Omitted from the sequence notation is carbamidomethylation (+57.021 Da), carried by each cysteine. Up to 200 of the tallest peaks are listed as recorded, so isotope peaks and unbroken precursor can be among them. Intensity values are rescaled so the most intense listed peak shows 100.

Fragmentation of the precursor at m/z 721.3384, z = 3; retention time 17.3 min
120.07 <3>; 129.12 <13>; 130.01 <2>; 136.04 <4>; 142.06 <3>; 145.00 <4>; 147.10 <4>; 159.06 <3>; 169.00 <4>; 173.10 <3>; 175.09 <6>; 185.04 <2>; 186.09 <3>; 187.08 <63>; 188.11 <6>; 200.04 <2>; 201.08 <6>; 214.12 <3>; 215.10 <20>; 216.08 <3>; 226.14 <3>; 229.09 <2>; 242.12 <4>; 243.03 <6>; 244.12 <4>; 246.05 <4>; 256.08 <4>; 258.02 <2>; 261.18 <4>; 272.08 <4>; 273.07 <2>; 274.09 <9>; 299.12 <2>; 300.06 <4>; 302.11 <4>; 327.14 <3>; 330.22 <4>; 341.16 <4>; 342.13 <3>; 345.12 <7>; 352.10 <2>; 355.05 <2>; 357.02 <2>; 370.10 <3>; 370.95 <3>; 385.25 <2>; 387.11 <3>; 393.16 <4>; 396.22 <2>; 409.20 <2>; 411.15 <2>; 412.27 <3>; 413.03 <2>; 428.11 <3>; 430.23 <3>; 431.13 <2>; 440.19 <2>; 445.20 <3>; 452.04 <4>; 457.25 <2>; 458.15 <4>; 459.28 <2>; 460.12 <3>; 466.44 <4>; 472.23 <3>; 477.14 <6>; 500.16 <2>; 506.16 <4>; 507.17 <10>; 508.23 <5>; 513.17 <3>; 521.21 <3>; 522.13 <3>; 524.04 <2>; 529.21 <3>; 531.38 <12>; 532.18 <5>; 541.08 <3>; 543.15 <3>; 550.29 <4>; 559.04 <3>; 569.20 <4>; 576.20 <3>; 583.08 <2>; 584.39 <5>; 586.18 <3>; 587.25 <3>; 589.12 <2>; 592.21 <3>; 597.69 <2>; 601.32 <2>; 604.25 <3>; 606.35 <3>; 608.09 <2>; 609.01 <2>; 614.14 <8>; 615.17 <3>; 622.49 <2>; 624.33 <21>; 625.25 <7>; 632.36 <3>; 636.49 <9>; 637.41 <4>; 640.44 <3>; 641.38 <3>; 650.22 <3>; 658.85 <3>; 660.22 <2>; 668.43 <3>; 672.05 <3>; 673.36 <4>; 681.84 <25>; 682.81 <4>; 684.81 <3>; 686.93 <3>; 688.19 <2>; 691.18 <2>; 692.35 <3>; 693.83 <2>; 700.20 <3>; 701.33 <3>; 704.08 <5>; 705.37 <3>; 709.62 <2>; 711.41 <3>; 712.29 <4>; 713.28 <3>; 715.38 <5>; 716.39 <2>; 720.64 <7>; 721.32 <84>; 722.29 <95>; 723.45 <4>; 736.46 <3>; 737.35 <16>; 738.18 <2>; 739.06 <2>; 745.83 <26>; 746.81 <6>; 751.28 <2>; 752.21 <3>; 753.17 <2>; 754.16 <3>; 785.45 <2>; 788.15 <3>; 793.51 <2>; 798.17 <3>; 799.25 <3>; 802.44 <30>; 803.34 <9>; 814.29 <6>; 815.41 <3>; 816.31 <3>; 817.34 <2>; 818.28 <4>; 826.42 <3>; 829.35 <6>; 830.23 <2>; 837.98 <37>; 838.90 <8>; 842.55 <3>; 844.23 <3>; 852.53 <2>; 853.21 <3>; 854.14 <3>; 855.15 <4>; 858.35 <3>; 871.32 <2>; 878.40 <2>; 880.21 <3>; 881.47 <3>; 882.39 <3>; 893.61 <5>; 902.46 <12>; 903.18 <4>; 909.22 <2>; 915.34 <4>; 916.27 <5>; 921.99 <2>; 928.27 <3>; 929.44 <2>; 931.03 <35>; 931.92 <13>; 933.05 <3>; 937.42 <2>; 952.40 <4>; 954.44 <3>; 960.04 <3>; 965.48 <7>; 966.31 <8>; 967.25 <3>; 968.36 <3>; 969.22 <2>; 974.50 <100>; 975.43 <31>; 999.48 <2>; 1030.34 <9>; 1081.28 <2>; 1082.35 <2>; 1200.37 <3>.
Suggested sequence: DVSGEALQDADEASSTPTGRR
Est. probability: 99%
Modified residues: none | Elemental formula: C85H140N28O38 | Error: +2.3 ppm | Matched intensity: 31% | Cleavages seen: 10 of 20 | Protein match: Cytokine-like nuclear factor N-PAC (Ndf, Q8T079) | Position in protein: 241-261 | Protein's organism: Drosophila melanogaster | Neutral mass: 2160.993 Da | Order taken from the database: D1-V2, A10-D11, E12-R20
Explained peaks: 175.09 y1, 531.38 y10++, 624.33 y12++, 681.84 y13++, 745.83 y14++, 802.44 y15++, 837.98 y16++, 902.46 y17++, 931.03 y18++, 974.50 y19++, 215.10 b2, 302.11 b3, 187.08 a2, 274.09 a3

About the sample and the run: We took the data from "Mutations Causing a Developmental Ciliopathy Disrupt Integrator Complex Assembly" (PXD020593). Species in the dataset: Drosophila melanogaster and Homo sapiens. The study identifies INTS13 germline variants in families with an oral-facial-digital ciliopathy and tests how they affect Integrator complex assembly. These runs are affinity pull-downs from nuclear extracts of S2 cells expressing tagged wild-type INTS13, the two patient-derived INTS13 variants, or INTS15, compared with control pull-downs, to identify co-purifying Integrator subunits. Sample details: strain: S2. Digest: trypsin. The instrument was Orbitrap Fusion. The fragment scans are low resolution (about ±0.5 m/z).